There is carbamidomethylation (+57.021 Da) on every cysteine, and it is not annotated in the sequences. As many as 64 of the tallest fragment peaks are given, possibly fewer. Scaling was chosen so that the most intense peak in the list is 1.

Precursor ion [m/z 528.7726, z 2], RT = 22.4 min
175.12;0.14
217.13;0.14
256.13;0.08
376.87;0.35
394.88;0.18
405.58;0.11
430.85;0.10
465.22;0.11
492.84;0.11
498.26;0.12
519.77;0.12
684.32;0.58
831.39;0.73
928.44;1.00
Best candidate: KPFGEHWR
Match probability: 0.99
Competing matches: none close
Chemical formula: C50H69N15O11
Precursor mass error: +0.5 ppm
Explained intensity: 69%
Taxon: Mus musculus
Fragment assignments:
175.12: y1
498.26: y3
519.77: p-H2O++
684.32: y5
831.39: y6
928.44: y7

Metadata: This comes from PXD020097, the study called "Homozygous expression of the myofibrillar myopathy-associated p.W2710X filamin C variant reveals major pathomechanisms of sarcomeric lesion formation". Biological source: Mus musculus. Sample details: material: soleus muscle fiber sarcoplasm, laser-microdissected; extract: tryptic digest. Enzymatic digestion was performed using trypsin. Mass spectrometer used: Q Exactive.